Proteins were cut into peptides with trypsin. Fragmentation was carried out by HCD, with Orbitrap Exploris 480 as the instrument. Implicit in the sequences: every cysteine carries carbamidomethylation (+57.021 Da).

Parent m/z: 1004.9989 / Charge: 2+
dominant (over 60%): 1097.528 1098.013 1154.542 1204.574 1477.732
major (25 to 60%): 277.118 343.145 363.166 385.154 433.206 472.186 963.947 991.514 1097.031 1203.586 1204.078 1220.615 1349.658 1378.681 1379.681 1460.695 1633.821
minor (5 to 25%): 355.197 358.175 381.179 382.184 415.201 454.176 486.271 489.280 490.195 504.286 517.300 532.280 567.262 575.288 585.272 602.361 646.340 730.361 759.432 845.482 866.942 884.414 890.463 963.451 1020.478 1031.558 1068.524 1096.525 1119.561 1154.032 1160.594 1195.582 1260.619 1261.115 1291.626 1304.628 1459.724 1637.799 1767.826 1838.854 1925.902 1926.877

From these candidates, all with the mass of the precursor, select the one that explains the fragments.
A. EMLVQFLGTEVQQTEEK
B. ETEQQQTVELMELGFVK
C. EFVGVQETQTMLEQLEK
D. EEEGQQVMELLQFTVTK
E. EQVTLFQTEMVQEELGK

Answer: C
Matched ions (b and y): 0 for A, 0 for B, 14 for C, 0 for D and 1 for E.

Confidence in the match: 99%
Assigned peaks: y12 at 1477.732 | y10 at 1220.615 | y11 at 1349.658 | y14 at 1633.821 | b2 at 277.118 | b4 at 433.206 | y8 at 991.514 | y12-NH3 at 1460.695 | y10-NH3 at 1203.586 | b4-H2O at 415.201 | y9 at 1119.561 | y4 at 517.300 | y5 at 646.340 | b3-H2O at 358.175 | y7 at 890.463 | y6 at 759.432 | b5 at 532.280 | y12-H2O++ at 730.361 | y15++ at 866.942 | y12-H2O at 1459.724